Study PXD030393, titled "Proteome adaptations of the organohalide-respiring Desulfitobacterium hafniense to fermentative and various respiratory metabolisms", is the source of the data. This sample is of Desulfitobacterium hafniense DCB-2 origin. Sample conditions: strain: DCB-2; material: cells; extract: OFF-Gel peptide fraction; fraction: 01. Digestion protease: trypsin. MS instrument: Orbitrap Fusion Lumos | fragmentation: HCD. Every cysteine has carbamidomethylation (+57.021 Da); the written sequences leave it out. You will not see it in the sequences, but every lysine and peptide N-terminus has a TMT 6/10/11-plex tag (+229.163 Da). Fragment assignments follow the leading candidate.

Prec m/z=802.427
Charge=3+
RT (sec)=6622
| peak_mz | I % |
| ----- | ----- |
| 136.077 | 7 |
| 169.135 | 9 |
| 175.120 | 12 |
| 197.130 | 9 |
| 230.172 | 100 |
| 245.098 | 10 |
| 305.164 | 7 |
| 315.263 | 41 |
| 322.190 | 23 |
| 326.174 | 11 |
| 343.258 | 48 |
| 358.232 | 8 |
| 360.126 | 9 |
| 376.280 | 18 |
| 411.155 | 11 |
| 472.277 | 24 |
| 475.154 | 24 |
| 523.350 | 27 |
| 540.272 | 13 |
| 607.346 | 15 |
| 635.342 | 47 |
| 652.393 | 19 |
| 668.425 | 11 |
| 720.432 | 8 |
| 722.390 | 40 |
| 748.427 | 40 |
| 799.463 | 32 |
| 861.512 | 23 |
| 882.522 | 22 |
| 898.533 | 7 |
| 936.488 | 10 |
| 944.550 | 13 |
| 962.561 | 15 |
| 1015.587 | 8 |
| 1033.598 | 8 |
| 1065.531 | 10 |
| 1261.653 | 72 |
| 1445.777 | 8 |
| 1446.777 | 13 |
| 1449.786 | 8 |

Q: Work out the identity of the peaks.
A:
230.172,whole tag
635.342,b3
748.427,b4
799.463,y4
523.350,y2
472.277,b2
475.154,internal PM[Oxidation]DD
861.512,b5
652.393,y3
376.280,y1
607.346,a3
962.561,b6
944.550,b6-H2O
360.126,internal PM[Oxidation]D
1015.587,b7-H2O
358.232,b1
720.432,a4
1033.598,b7
898.533,y5
136.077,imm. Y

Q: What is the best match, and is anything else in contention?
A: {"QNYILTAPM[Oxidation]DDVFEFK": "99%"}

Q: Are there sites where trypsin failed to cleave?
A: Zero missed sites.

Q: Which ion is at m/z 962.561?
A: Peak m/z 962.561 -> b6: the first 6 residues (QNYILT), charge 1+.

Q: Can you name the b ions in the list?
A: b1, b2, b3, b4, b5, b6 and b7.

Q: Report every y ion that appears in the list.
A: y1, y2, y3, y4 and y5.